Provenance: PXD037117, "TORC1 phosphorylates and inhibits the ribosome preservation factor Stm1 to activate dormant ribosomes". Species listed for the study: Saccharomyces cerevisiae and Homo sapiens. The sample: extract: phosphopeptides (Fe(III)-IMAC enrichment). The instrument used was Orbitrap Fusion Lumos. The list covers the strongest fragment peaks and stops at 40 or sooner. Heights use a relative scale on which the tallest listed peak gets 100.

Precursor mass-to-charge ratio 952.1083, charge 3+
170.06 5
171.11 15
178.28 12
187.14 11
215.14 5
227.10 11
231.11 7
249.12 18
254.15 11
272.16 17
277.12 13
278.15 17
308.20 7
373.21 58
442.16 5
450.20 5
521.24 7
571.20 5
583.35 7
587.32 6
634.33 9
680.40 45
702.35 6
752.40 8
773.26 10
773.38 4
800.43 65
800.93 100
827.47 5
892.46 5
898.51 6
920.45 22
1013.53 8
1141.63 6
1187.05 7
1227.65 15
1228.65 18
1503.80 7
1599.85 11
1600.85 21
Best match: unidentified